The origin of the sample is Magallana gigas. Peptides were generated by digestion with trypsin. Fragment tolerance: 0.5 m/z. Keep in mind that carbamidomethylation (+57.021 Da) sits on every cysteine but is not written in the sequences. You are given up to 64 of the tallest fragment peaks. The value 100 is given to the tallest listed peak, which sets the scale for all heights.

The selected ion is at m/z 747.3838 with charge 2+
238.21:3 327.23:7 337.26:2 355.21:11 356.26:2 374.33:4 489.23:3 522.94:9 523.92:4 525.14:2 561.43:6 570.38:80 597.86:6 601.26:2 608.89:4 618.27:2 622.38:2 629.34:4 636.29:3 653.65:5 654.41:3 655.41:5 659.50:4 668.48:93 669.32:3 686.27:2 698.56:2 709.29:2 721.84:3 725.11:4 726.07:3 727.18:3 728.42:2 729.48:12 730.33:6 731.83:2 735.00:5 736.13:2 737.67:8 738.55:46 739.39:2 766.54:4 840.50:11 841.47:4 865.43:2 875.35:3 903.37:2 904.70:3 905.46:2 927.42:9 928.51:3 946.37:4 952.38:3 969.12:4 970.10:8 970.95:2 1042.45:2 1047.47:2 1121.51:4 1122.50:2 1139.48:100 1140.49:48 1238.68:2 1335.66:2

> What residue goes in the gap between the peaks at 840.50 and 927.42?
A gap of 86.92 fits serine (S), residue mass 87.03.

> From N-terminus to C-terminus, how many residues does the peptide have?
Its length is 15 residues.

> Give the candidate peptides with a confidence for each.
GTPVPDSPNPTGNLK
Chance of being right: 99%

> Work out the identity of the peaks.
* 238.21 = b3-H2O
* 327.23 = a4
* 355.21 = b4
* 374.33 = y3
* 570.38 = y11++
* 629.34 = y6
* 636.29 = b7-H2O
* 668.48 = y13++
* 738.55 = precursor-H2O++
* 840.50 = y8
* 841.47 = y8 13C
* 865.43 = b9
* 927.42 = y9
* 928.51 = y9 13C
* 1121.51 = y11-H2O
* 1139.48 = y11
* 1140.49 = y11 13C